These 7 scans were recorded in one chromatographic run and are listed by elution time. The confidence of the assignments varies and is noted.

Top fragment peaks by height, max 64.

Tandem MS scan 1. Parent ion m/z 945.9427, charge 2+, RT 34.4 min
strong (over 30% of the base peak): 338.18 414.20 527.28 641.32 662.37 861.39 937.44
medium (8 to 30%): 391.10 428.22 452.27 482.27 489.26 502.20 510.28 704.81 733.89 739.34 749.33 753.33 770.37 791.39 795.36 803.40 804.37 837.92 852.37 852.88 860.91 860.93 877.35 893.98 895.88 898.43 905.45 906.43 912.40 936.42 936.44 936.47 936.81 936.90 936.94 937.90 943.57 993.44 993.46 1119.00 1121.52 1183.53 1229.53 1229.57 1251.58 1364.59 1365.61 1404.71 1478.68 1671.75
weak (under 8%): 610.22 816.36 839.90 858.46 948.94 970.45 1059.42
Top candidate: AVDQLNEQSS(fo)EPNIYR
Reliability: fairly confident
Species: Bos taurus | Neutral mass: 1889.871 Da | Residues whose order the peaks leave open: A1-V2, D3-Q4, P12-I14, Y15-R16
Peak identities: 662.37 [y5+], 937.44 [prec-NH3++], 414.20 [b4+], 527.28 [b5+], 338.18 [y2+], 641.32 [b6+], 770.37 [b7+], 791.39 [y6+], 936.94 [prec-H2O++], 1229.53 [b11+], 906.43 [y7+], 898.43 [b8+], 993.46 [y8+], 1121.52 [y9+], 1364.59 [y11+], 860.91 [y14++], 739.34 [y12++], 852.88 [y14-NH3++ M+1], 753.33 [b7-NH3+], 852.37 [y14-NH3++]

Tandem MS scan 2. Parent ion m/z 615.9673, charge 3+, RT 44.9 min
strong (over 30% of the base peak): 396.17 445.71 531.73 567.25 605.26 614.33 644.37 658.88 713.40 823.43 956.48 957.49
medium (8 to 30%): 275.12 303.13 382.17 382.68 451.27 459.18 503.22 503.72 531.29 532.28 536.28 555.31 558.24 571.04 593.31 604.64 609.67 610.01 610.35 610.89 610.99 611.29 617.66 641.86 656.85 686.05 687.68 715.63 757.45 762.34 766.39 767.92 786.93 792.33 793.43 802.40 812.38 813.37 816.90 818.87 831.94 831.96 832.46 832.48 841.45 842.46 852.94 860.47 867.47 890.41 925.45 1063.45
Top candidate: HHW(ox)QWVDGAVYIYR
Reliability: leaning
Neutral mass: 1844.880 Da
Peak identities: 614.33 [y4+], 396.17 [b5++], 956.48 [y8+], 713.40 [y5+], 605.26 [b4+], 445.71 [b6++], 567.25 [b9++], 531.73 [b8++], 303.13 [b4++], 503.72 [b7++ M+1], 503.22 [b7++], 451.27 [y3+], 842.46 [y7+ M+1], 841.45 [y7+], 890.41 [b6+], 558.24 [b9-H2O++], 459.18 [b3-H2O+]

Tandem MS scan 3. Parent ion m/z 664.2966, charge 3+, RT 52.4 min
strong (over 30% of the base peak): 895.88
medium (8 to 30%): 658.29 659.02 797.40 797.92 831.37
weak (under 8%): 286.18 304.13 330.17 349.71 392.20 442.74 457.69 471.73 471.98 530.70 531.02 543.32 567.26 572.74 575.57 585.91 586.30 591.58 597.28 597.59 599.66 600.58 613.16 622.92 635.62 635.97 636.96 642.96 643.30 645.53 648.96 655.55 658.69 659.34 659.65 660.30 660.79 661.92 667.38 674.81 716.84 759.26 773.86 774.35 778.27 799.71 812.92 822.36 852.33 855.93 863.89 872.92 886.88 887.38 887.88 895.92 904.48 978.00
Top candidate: none found
Neutral mass: 1989.868 Da

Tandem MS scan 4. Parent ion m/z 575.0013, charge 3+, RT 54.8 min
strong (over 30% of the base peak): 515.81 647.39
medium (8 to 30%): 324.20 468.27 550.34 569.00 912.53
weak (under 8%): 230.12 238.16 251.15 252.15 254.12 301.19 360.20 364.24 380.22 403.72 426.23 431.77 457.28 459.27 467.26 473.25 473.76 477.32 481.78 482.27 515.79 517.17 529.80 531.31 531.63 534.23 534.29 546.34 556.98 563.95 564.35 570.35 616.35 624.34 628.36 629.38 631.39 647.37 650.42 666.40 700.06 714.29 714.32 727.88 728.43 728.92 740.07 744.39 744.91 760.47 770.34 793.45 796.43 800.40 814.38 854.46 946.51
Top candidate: IHLISTQST(-h2o)IPYVLR
Reliability: tentative
Lower-ranked matches: IHLISTQS(-h2o)TIPYVLR (doubtful)
The site of the modification is ambiguous.
Species: Bos taurus | Neutral mass: 1721.982 Da
Peak identities under the best match: 647.39 [y5+], 569.00 [prec-H2O+++], 324.20 [y5++], 912.53 [y8-H2O+], 550.34 [y4+], 564.35 [b5+], 473.76 [b9-NH3++], 482.27 [b9++], 251.15 [b2+], 946.51 [b9-NH3+], 793.45 [b7+], 473.25 [b9-H2O++], 546.34 [b5-H2O+], 529.80 [y9++], 760.47 [y6+], 477.32 [b4+], 230.12 [internal-TQ], 364.24 [b3+]

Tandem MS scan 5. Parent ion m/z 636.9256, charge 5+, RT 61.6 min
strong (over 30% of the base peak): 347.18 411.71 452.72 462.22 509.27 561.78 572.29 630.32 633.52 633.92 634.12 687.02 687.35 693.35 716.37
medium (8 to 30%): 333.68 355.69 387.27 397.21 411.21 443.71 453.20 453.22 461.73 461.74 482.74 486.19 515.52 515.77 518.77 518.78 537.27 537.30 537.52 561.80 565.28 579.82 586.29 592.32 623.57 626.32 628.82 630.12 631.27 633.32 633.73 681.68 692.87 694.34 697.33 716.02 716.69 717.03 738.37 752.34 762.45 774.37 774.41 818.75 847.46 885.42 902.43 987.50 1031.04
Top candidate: GHRDVQQTLSPGDELYKIIQQW(ox)PHYR
Reliability: tentative
Neutral mass: 3179.592 Da
Peak identities: 687.35 [y16+++ M+1], 572.29 [y4+], 633.52 [prec-NH3^5], 634.12 [prec-NH3^5 M+3], 633.92 [prec-NH3^5 M+2], 687.02 [y16+++], 630.32 [b12-NH3++], 693.35 [b6+], 509.27 [b9-H2O++], 347.18 [b6++], 452.72 [b8-H2O++], 561.78 [b10++], 411.21 [b7++], 774.41 [y11++], 453.22 [b8-NH3++], 692.87 [y10++], 633.73 [prec-NH3^5 M+1], 716.02 [y17+++], 461.73 [b8++], 565.28 [b5+], 774.37 [y5+], 902.43 [y6+], 633.32 [prec-H2O^5], 752.34 [b14-NH3++], 885.42 [y6-NH3+]

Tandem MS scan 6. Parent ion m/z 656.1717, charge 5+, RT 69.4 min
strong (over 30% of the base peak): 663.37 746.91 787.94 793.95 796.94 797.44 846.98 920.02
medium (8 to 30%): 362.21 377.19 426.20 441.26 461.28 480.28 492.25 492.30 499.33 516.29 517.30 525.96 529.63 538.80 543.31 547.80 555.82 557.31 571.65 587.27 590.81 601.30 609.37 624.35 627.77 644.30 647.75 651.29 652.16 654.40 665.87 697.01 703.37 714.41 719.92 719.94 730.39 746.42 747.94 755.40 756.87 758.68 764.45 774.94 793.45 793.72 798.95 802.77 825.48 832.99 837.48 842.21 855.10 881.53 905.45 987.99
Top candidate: (cam)-VFTVDHKLLPVGQTVFITIETPDGIPVKR
Reliability: doubtful
Lower-ranked matches: VFTVDH(cam)KLLPVGQTVFITIETPDGIPVKR (doubtful); VFTVDHK(cam)LLPVGQTVFITIETPDGIPVKR (doubtful)
The site of the modification is ambiguous.
Neutral mass: 3275.822 Da
Peak identities under the best match: 663.37 [y12++], 797.44 [b14++ M+1], 787.94 [b14-H2O++], 920.02 [b16++], 796.94 [b14++], 793.95 [y14++ M+1], 499.33 [y4+], 480.28 [y13+++], 793.45 [y14++], 719.92 [y13++], 547.80 [y10-NH3++], 837.48 [b15-H2O++], 746.42 [b13++], 555.82 [b9++], 881.53 [y8+], 441.26 [y8++], 601.30 [b5-H2O+]

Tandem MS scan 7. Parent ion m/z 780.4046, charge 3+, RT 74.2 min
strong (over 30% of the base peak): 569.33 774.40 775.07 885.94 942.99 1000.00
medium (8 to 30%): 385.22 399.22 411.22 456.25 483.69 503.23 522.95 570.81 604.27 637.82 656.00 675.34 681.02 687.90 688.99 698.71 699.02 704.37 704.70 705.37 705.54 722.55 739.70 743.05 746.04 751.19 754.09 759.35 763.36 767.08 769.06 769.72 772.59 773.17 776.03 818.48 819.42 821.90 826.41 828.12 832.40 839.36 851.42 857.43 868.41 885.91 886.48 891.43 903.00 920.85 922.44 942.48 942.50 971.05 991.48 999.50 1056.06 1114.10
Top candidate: LDLNLGAQATWTELPW(diox)LHTK
Reliability: doubtful
Lower-ranked matches: LDLNLGAQATW(diox)TELPWLHTK (doubtful)
The site of the modification is ambiguous.
Neutral mass: 2338.192 Da
Peak identities under the best match: 885.94 [y15++], 569.33 [b5+], 942.99 [y16++ M+1], 774.40 [prec-H2O+++], 942.48 [y16++], 821.90 [y13++], 456.25 [b4+], 1056.06 [y18++], 385.22 [y3+], 857.43 [y14++], 999.50 [y17++]

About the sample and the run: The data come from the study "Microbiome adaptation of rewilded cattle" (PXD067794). The sample is from Bos taurus. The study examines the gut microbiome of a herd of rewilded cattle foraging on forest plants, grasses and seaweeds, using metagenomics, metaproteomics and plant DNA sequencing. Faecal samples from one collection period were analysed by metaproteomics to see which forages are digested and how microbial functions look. The sample: material: feces; setting: rewilded free-ranging herd, forest and coastal foraging; extract: microbial cell protein, in-gel tryptic digest. The protein sample was treated with trypsin for digestion. The mass spectrometer used for acquisition was timsTOF Pro.